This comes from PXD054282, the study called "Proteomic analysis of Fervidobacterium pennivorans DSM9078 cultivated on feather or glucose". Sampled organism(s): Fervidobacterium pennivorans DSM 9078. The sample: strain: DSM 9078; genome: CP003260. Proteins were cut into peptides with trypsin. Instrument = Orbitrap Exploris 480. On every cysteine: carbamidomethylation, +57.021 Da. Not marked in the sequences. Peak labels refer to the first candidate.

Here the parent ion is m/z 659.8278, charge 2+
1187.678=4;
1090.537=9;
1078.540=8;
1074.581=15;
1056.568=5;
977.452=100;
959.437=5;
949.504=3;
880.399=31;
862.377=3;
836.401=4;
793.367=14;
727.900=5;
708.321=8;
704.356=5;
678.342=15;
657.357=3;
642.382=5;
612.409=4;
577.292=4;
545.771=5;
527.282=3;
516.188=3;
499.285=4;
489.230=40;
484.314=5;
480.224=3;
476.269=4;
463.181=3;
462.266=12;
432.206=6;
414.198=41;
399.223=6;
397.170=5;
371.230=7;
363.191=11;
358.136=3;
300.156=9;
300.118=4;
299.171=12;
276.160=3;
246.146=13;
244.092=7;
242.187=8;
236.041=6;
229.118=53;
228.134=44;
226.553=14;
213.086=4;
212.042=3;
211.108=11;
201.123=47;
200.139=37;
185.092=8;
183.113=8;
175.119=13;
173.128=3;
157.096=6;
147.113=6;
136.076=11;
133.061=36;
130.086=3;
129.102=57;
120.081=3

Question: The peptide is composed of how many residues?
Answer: It contains 12 residues.

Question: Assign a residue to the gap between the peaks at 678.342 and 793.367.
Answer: With a residue mass of 115.027, aspartate (D) matches the gap of 115.025.

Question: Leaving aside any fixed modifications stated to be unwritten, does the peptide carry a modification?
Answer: No reportable modification.

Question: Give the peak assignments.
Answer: {"175.119": "y(1) +R", "462.266": "y(4) +VST", "577.292": "y(5) +D", "678.342": "y(6) +T", "793.367": "y(7) +D", "880.399": "y(8) +S", "977.452": "y(9) +P", "489.230": "y(9)^2", "1090.537": "y(10) +L", "545.771": "y(10)^2", "229.118": "b(2) +EV", "959.437": "y(9)-18", "480.224": "y(9)-18^2", "211.108": "b(2)-18", "201.123": "a(2)", "157.096": "internal-PS-28", "185.092": "internal-PS", "300.118": "internal-PSD"}

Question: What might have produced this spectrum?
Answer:
1. EVLPSDTDVSTR [secure, 99%]